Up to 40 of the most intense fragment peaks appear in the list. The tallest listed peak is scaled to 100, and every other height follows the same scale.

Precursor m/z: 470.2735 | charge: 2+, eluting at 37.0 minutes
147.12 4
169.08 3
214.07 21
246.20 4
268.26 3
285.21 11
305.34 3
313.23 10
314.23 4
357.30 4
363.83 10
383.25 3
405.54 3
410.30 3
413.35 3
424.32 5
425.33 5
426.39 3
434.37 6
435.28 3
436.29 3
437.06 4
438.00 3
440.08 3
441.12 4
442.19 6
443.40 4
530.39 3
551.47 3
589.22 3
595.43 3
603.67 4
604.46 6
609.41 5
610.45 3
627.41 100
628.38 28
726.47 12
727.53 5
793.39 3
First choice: GGVVPFVHK (0.99)
Chemical formula: C45H70N12O10 | Theoretical neutral mass: 938.5338 Da | Backbone bonds with an ion: 6 of 8 | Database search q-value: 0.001 | From protein: Histone H2A (C3747_23g159, A0A2V2UZ68) | Position in protein: 156-164 | Taxon: Trypanosoma cruzi | Order not shown by the fragments: V7-H8
Peak annotations: 147.12 [y1]; 214.07 [b3]; 285.21 [a4]; 313.23 [b4]; 363.83 [y6²⁺]; 383.25 [y3]; 410.30 [b5]; 413.35 [y7²⁺]; 530.39 [y4]; 609.41 [y5-H2O]; 627.41 [y5]; 628.38 [y5 iso1]; 726.47 [y6]; 727.53 [y6 iso1]; 793.39 [b8]

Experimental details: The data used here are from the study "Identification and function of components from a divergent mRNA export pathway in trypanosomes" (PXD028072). Sample species: Trypanosoma cruzi Dm28c. Affinity-purified proteins were run into 4–12% NuPAGE gel, silver-stained, excised and digested in-gel with trypsin; peptides were analysed by nano LC-MS/MS on C18 with an Orbitrap (data-dependent CID). Experimental condition: strain: Dm28c; genotype: wild type. Enzyme used for proteolysis: trypsin. Acquisition instrument: LTQ Orbitrap XL ETD. The fragment scans are low resolution (about ±0.5 m/z).